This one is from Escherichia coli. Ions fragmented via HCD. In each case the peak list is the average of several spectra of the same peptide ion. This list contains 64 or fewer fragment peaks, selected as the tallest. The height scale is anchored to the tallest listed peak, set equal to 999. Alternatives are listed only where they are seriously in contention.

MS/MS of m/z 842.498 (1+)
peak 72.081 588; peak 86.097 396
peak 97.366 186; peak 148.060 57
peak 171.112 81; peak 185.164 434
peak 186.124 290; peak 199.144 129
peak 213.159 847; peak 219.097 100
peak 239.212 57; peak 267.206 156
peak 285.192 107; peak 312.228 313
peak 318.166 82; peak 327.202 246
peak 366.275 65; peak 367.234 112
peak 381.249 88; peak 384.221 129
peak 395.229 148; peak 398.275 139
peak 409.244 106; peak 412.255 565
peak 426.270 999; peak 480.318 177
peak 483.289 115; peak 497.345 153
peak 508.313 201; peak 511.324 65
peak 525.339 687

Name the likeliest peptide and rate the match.
  VIVNVVAE, 99%

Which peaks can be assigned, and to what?
| m/z | ion |
|---|---|
| 72.081 | imm(V) |
| 86.097 | imm(L/I) |
| 148.060 | y1 |
| 171.112 | internal-VA |
| 185.164 | a2 |
| 199.144 | internal-VV |
| 213.159 | b2 |
| 219.097 | y2 |
| 312.228 | b3 |
| 318.166 | y3 |
| 327.202 | internal-IVN |
| 384.221 | internal-NVVA |
| 398.275 | a4 |
| 409.244 | b4-NH3 |
| 412.255 | internal-VNVV |
| 426.270 | b4 |
| 497.345 | a5 |
| 508.313 | b5-NH3 |
| 525.339 | b5 |

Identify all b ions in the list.
b2, b3, b4 and b5.

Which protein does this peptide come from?
Large ribosomal subunit protein bL9 (rplI, P0A7R1), residues 142 to 149.

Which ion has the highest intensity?
m/z 426.270 is b4: the first 4 residues (VIVN), charge 1+.